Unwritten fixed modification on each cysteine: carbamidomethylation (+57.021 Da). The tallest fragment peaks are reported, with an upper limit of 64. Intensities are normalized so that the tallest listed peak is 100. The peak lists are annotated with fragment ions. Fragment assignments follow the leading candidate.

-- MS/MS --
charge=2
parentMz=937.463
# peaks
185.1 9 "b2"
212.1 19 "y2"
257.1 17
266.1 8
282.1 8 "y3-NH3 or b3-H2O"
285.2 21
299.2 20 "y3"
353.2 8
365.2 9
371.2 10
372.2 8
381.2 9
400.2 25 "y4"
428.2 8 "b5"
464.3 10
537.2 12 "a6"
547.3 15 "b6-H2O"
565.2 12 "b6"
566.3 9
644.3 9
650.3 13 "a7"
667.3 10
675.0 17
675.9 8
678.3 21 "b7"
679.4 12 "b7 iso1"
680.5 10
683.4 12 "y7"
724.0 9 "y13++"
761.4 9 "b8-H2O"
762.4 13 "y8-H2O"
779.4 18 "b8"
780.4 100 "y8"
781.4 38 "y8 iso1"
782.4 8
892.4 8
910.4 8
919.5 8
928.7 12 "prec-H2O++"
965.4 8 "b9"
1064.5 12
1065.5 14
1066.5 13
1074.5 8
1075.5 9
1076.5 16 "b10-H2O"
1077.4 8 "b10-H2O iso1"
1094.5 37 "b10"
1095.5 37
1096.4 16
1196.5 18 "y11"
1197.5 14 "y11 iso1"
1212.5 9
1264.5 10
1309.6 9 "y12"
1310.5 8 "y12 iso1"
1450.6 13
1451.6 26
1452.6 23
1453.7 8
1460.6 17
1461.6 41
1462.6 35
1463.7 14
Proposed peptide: SPDGAHLTWEPPSVTSGK[Label:13C(6)15N(2)], probability 99%
Calculated mass: 1872.9097 Da | Intensity explained: 50% | Backbone bonds with an ion: 11 of 17 | Organism: Homo sapiens | Neutral mass: 1872.911 Da

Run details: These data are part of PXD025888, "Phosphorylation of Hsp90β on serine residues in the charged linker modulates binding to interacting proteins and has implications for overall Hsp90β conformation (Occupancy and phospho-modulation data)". Sample: Homo sapiens. The experiment used Orbitrap Fusion as its mass spectrometer. Fragment masses are of low resolution, good to about 0.5 m/z.